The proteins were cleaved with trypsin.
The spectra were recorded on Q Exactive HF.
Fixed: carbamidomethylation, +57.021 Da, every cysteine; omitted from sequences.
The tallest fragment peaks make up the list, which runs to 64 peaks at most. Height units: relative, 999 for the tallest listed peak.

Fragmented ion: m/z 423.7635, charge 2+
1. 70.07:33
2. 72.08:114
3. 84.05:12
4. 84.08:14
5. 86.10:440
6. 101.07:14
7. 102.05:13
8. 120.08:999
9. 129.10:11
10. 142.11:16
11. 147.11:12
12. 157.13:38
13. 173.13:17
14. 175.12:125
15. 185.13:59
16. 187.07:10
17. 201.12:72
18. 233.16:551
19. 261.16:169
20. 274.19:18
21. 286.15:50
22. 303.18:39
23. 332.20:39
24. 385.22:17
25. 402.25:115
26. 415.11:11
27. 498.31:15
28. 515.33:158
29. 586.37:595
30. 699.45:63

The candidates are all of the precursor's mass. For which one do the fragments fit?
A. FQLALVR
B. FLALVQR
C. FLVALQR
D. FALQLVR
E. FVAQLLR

B: FLALVQR.

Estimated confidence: 0.99
Marked peaks: [(72.08, "V immonium"), (84.05, "Q-NH3 immonium"), (86.10, "L/I immonium"), (101.07, "Q immonium"), (120.08, "F immonium"), (157.13, "int(LA-CO)"), (175.12, "y1"), (185.13, "int(LA)"), (233.16, "a2"), (261.16, "b2"), (286.15, "y2-NH3"), (303.18, "y2"), (332.20, "b3"), (385.22, "y3-NH3"), (402.25, "y3"), (498.31, "y4-NH3"), (515.33, "y4"), (586.37, "y5"), (699.45, "y6")]